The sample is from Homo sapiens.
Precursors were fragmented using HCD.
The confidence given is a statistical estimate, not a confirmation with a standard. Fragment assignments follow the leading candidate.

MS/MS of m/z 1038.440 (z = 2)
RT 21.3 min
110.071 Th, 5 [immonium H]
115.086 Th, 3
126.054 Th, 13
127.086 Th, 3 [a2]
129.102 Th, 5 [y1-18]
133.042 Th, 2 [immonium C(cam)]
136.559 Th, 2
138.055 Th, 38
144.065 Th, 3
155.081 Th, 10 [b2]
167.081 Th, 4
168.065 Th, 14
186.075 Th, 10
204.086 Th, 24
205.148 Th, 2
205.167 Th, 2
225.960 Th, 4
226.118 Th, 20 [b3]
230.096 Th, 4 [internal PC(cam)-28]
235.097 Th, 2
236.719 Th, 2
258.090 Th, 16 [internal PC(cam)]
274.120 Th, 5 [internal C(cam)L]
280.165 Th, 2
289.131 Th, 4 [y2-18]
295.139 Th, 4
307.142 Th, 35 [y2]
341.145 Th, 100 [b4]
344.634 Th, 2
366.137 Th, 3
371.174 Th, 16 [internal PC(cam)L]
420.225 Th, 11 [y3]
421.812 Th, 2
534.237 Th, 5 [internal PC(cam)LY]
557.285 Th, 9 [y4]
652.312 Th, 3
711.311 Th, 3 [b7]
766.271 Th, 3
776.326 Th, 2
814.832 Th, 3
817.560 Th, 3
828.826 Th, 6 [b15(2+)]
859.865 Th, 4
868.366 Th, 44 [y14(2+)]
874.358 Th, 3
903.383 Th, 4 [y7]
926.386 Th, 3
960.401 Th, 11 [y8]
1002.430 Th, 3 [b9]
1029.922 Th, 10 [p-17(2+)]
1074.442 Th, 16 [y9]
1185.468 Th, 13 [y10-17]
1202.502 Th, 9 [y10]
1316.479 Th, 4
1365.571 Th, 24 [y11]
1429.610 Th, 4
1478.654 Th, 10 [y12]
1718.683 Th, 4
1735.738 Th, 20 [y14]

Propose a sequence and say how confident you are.
PGADPC(cam)LYQNGGC(cam)EHIC(cam)K, near certain, 99%

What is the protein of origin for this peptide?
Pro-epidermal growth factor (EGF, P01133), residues 740 to 757.

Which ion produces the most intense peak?
At m/z 341.145 the ion is b4, which denotes the first 4 residues (PGAD), charge 1+.